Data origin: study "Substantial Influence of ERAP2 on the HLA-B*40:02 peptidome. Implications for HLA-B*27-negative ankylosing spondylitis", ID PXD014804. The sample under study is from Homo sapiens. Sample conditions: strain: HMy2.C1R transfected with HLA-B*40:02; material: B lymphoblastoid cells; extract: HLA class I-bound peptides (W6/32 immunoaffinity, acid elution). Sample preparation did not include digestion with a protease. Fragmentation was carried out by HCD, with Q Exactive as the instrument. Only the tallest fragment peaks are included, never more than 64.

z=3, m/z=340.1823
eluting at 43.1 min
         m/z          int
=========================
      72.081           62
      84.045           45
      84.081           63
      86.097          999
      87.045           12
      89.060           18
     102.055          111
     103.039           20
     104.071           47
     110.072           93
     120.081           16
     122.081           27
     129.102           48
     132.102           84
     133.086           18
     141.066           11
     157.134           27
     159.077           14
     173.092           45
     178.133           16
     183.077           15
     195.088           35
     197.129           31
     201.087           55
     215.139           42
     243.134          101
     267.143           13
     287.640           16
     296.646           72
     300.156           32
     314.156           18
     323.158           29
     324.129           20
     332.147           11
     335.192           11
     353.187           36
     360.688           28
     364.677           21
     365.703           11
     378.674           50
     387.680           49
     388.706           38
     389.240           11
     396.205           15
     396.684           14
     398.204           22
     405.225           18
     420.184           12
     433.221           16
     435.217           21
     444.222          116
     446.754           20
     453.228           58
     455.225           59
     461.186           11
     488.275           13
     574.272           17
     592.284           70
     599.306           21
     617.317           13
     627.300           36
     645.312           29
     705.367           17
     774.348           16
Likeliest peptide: IEALHGHEL - 99%
PTMs: none
Calculated mass: 1017.5243 Da
Mass error: +0.7 ppm
Protein match: RNA-binding protein 14 (RBM14, Q96PK6)
Residues the ladder does not order: H7-E8
Assignments:
mz,ion
84.045,immonium E-H2O
86.097,immonium L/I
102.055,immonium E
110.072,immonium H
132.102,y1
173.092,int(EA-CO)
183.077,int(EA-H2O)
195.088,int(HG)
201.087,int(EA)
215.139,a2
243.134,b2
287.640,y5-H2O 2+
296.646,y5 2+
324.129,int(GHE)
332.147,int(HGH)
353.187,y6 2+
388.706,y7 2+
398.204,y3
435.217,b8-H2O 2+
444.222,b8 2+
453.228,y8 2+
455.225,y4
461.186,int(HGHE)
574.272,y5-H2O
592.284,y5
705.367,y6